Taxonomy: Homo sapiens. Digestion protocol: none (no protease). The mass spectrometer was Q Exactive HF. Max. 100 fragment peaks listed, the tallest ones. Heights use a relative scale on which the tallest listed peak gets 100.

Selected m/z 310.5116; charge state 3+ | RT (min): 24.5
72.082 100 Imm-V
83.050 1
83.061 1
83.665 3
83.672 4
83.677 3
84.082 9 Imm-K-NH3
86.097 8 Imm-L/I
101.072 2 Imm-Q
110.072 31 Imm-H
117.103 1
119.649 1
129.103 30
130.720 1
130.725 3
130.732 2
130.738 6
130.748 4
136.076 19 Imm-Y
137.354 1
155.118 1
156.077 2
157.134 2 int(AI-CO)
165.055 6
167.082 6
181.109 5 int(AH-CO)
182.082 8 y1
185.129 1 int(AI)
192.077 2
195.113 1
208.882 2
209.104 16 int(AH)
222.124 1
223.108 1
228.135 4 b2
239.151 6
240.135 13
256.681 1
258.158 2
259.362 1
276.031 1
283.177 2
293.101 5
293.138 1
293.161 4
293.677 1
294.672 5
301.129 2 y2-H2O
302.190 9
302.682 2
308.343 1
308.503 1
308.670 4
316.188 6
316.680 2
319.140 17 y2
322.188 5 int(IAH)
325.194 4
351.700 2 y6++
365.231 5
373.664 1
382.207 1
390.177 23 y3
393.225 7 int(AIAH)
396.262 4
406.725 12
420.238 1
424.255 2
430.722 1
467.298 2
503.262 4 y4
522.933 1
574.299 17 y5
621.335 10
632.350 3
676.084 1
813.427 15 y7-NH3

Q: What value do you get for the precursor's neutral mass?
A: Result 928.513 Da; calc: (m/z − 1.00728) × 3.

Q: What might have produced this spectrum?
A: VQKAIAHY 0.99

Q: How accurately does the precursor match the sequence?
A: Theory gives m/z 310.5116; the error is then -0.1 ppm.

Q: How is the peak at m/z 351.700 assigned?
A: For m/z 351.700, the assignment is y6++: the last 6 residues (KAIAHY), charge 2+.